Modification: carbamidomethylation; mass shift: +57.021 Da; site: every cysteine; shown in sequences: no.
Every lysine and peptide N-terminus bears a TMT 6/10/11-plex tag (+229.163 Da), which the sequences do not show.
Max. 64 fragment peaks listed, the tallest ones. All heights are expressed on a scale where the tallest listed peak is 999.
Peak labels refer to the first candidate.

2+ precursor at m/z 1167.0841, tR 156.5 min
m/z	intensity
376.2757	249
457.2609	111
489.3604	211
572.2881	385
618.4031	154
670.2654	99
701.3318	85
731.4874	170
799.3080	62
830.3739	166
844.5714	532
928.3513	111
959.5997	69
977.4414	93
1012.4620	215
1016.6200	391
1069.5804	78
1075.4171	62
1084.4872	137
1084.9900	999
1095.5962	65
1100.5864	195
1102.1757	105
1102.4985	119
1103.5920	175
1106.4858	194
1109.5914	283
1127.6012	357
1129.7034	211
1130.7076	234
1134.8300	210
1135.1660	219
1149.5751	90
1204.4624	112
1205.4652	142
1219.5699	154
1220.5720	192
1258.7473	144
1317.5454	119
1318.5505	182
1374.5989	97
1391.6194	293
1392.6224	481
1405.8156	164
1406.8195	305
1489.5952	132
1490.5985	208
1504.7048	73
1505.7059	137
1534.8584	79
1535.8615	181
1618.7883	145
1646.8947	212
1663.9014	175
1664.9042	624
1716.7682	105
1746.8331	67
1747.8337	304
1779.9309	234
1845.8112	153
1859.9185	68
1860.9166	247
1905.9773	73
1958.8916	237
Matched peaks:
- y_1+ +K, 376.2757
- y_2+ +I, 489.3604
- y_3+ +E, 618.4031
- y_4+ +L, 731.4874
- y_5+ +I, 844.5714
- y_6+ +D, 959.5997
- y_7+ +G, 1016.6200
- y_8+ +I, 1129.7034
- y_9+ +E, 1258.7473
- y_10+ +F, 1405.8156
- y_11+ +E, 1534.8584
- y_12+ +E, 1663.9014
- b_4+, 670.2654
- b_5+ +E, 799.3080
- b_6+ +E, 928.3513
- b_7+ +F, 1075.4171
- b_8+ +E, 1204.4624
- b_9+ +I, 1317.5454
- b_11+ +GD, 1489.5952
- b_3-H3PO4+, 457.2609
- b_4-H3PO4+, 572.2881
- b_5-H3PO4+, 701.3318
- b_6-H3PO4+, 830.3739
- b_7-H3PO4+, 977.4414
- b_8-H3PO4+, 1106.4858
- b_9-H3PO4+, 1219.5699
- b_11-H3PO4+, 1391.6194
- b_12-H3PO4+, 1504.7048
- b_14-H3PO4+, 1746.8331
- b_15-H3PO4+, 1859.9185
- y_8+ M+1, 1130.7076
- b_8+ M+1, 1205.4652
- b_9-H3PO4+ M+1, 1220.5720
- b_9+ M+1, 1318.5505
- b_11-H3PO4+ M+1, 1392.6224
- b_11+ M+1, 1490.5985
Proposed peptide: TGS[Phospho]DEEFEIGDILEIK
Posterior probability: 0.50
Not ruled out: T[Phospho]GSDEEFEIGDILEIK (prob. 0.45)
The fragments leave the site open.
Species: Plasmodium falciparum

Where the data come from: Material from Plasmodium falciparum 3D7 was analysed. Sample conditions: strain: 3D7 DiCre PP7-HA:loxP; material: schizonts (saponin-lysed parasite pellet); medium: RPMI 1640 with Albumax II in human erythrocytes; extract: SMOAC phosphopeptide enrichment, basic reversed-phase fractionation; tmt channels: vehicle (DMSO) vs rapamycin-induced PP7 disruption, 5 each; fraction: fraction 4. Digest: trypsin. Instrument used: Orbitrap Eclipse. Fragmentation used: CID.